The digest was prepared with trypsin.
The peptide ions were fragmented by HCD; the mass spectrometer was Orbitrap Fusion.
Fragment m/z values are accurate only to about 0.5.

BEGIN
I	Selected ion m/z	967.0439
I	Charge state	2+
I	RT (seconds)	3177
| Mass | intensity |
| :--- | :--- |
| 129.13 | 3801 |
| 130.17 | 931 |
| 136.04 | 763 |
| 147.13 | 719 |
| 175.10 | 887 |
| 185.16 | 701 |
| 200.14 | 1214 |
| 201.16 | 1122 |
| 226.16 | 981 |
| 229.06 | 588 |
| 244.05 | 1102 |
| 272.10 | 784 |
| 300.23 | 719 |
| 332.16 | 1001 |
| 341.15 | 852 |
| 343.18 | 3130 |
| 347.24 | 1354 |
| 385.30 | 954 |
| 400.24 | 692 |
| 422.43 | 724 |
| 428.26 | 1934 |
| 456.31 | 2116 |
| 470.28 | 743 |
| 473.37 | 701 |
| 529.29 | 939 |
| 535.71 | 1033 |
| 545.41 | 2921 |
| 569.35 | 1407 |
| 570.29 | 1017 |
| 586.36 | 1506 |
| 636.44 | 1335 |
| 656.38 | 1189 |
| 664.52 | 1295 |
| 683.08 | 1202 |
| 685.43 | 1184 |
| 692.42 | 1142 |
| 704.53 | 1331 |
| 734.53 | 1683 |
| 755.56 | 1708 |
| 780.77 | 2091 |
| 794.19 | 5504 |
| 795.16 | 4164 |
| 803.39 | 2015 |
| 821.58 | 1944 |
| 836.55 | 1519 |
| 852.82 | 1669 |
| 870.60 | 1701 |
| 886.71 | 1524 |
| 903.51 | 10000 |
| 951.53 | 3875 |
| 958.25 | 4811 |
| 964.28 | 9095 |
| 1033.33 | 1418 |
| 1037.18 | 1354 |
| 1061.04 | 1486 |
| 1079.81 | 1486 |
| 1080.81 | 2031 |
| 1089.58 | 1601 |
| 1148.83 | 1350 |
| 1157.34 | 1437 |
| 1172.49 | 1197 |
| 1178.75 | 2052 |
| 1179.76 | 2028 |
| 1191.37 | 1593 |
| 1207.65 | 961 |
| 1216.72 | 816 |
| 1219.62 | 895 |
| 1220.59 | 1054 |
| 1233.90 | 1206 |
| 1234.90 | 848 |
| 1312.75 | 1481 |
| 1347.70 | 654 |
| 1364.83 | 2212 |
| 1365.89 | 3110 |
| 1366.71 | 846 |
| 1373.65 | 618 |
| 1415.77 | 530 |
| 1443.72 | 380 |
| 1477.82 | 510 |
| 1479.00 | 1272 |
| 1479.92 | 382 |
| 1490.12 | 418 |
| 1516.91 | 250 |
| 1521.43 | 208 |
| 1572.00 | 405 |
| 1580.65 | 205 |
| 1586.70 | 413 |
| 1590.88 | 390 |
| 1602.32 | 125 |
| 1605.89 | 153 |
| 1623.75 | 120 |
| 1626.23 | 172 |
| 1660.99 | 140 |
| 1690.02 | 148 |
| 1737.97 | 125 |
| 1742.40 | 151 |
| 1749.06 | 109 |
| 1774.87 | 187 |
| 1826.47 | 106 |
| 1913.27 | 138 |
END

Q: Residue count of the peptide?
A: It has 16 residues.

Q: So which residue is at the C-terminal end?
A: It is lysine (K).

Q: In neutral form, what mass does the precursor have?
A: 1932.073 Da, obtained as 2 × (m/z − 1.00728).

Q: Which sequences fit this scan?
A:
1. VENLLWVDKYKPTSLK, 99%

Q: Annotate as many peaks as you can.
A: 147.13 y1, 347.24 y3, 545.41 y5, 1079.81 y9, 1178.75 y10, 1364.83 y11, 683.08 y11(2+), 1477.82 y12, 1590.88 y13, 229.06 b2, 343.18 b3, 456.31 b4, 569.35 b5, 755.56 b6, 794.19 b13(2+), 129.13 y1-18, 656.38 y6-17, 1347.70 y11-17, 951.53 b8-18, 428.26 a4, 836.55 y7 or b7-18, 958.25 p-18(2+), 136.04 Y immonium

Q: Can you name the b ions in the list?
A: b2, b3, b4, b5, b6 and b13.

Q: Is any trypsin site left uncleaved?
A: Yes, 1: after K9.

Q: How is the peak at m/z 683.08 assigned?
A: The ion y11(2+) gives the peak at m/z 683.08; it corresponds to the last 11 residues (WVDKYKPTSLK), charge 2+.